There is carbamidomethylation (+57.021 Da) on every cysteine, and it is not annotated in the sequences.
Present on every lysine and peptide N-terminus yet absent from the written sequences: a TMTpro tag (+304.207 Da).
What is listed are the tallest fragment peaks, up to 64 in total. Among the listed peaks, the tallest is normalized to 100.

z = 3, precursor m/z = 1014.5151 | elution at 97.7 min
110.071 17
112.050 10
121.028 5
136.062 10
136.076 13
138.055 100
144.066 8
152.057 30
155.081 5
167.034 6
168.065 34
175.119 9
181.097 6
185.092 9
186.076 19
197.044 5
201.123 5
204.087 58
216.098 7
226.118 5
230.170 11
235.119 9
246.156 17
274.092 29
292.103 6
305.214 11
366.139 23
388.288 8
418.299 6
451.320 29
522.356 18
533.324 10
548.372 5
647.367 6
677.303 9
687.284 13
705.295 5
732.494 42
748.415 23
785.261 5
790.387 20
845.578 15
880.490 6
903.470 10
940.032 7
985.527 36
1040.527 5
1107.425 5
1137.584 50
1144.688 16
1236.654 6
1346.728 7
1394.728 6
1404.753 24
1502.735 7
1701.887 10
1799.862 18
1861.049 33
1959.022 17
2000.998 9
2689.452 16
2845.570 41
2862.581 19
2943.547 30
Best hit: LDNTPAS(ph)PPRS(ph)PAEPSDIPIAK (confidence 0.98)
PTMs: phosphorylation on S7 and phosphorylation on S11 | Molecular formula: C115[13C]14H213N29[15N]4O46P2 | Monoisotopic mass: 3040.5169 Da | Backbone bonds with an ion: 10 of 21 | Source protein: Transforming, acidic coiled-coil containing protein 2 (Tacc2, A0A0G2K598) | Species: Rattus norvegicus | Observed mass: 3040.523 Da | Order taken from the database: P5-S7, P8-E14, P15-D17, P19-I20
Fragment assignments: y4 (732.494), b7-H3PO4 (985.527), y15-H3PO4 (1861.049), y1 (451.320), b4 (748.415), y2 (522.356), b14-H3PO4 (1799.862), y15 (1959.022), y8 (1144.688), y5 (845.578), tag ion (305.214), b2 (533.324), b11-H3PO4 (1502.735), b1 (418.299), b3 (647.367)

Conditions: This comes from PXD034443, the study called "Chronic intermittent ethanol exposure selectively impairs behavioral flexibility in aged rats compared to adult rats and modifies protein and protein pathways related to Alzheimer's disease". Material from Rattus norvegicus was analysed. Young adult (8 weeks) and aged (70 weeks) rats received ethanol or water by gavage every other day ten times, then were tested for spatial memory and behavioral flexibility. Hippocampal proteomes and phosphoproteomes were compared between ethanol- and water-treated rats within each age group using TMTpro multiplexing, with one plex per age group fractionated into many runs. Hippocampus homogenized in 8 M urea/HEPES by sonication, reduced with TCEP, alkylated with iodoacetamide, trypsin digested; TMTpro labelled, fractionated, phosphopeptides enriched for phospho runs; analysed on Q Exactive HF. Conditions of this sample: material: hippocampus; time: young adult (8 weeks old at start); extract: phosphopeptide enrichment; tmt mix: ethanol gavage and water gavage rats; fraction: 10. Protease for the digest: trypsin. The spectra were recorded on Q Exactive HF.